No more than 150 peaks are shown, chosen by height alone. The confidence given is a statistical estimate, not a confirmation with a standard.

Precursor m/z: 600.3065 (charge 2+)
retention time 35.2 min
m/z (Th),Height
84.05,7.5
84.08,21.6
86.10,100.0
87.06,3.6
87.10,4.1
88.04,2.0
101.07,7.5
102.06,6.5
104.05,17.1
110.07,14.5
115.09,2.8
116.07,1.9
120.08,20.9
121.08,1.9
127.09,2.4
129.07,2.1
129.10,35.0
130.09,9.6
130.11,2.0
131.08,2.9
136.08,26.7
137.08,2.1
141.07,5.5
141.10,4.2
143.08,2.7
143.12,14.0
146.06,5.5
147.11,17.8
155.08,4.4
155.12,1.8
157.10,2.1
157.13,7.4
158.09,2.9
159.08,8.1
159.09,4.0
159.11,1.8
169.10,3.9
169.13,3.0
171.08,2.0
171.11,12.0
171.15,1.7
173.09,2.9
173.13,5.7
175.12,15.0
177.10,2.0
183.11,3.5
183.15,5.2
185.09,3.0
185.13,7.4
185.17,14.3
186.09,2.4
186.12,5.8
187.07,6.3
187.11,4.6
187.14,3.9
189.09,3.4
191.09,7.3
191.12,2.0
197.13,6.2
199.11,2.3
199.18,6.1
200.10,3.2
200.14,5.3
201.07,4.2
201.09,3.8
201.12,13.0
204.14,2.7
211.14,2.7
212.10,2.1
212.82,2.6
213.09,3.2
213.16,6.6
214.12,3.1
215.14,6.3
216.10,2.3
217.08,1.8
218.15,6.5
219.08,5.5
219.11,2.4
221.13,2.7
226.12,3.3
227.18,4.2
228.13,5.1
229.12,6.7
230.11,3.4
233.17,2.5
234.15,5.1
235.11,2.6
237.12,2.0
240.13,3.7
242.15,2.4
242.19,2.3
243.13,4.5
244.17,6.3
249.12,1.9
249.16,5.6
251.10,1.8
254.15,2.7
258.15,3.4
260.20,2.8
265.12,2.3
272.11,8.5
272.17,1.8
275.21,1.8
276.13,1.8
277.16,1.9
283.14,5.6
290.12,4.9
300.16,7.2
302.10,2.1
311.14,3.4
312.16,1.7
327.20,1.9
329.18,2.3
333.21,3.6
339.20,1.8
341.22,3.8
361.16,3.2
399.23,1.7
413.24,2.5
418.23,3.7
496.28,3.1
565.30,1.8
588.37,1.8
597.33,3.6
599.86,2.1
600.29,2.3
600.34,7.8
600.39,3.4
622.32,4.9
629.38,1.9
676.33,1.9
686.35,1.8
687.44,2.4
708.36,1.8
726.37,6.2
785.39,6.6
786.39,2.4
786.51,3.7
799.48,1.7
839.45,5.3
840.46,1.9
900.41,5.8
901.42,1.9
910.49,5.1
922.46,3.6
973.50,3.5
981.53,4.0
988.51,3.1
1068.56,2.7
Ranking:
#1 MSAAIE[Methyl]SYVSK | 65%
#2 another sequence or form | 35%
Precursor neutral mass: 1198.598 Da
Fragment ions: 84.08 K-NH3 immonium, 86.10 L/I immonium, 87.10 L/I immonium iso1, 104.05 M immonium, 129.10 y1-H2O, 130.09 y1-NH3, 130.11 y1-H2O iso1, 136.08 Y immonium, 137.08 Y immonium iso1, 147.11 y1, 191.09 a2, 201.07 b2-H2O, 212.10 internal-SAA-H2O, 219.08 b2, 230.11 internal-SAA, 234.15 y2, 272.11 b3-H2O, 290.12 b3, 333.21 y3, 361.16 b4, 399.23 internal-AAIE[Methyl], 496.28 y4, 565.30 y5-H2O, 708.36 y6-H2O, 726.37 y6, 839.45 y7, 840.46 y7 iso1, 910.49 y8, 981.53 y9, 1068.56 y10

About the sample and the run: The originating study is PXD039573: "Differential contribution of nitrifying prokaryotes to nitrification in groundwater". Recorded for this sample: material: groundwater filter biomass (0.2 µm); setting: karstic carbonate rock aquifer groundwater; extract: phenol-chloroform protein extract, in-gel tryptic digest. The enzyme used for digestion was trypsin. Note that the data were acquired on Q Exactive HF with HCD fragmentation.